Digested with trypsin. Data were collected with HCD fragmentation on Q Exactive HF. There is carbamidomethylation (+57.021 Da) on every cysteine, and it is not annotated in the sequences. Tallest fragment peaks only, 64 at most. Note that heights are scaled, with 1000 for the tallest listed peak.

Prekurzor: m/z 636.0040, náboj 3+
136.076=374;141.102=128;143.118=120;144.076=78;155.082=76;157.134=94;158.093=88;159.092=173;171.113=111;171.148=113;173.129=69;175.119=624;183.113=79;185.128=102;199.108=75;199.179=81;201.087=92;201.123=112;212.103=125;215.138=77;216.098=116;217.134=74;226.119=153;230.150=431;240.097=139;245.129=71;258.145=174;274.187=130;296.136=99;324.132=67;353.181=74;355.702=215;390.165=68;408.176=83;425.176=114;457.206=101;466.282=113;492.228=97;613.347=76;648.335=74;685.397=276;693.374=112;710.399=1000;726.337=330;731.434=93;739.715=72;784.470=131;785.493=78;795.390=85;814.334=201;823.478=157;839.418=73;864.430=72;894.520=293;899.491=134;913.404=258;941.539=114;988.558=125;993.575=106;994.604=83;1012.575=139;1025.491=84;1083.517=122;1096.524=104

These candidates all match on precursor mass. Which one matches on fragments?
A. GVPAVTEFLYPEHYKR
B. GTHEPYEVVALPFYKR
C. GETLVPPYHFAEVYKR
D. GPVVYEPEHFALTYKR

The answer is B, GTHEPYEVVALPFYKR. Matched b and y ions stand at 2 for A, 14 for B, 2 for C and 3 for D.

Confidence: firm, 99%
Peak labels: immonium Y (136.076); int VA-CO (143.118); int AL-CO (157.134); y1-NH3 (158.093); int VA (171.113); y1 (175.119); int AL (185.128); int PF-CO (217.134); int PF (245.129); b3 (296.136); y5 2+ (355.702); int EPY (390.165); b4 (425.176); b8 2+ (457.206); y3 (466.282); y4 (613.347); y5-NH3 (693.374); y5 (710.399); b7 (814.334); y6 (823.478); y7 (894.520); b8 (913.404); y8 (993.575); b10 (1083.517)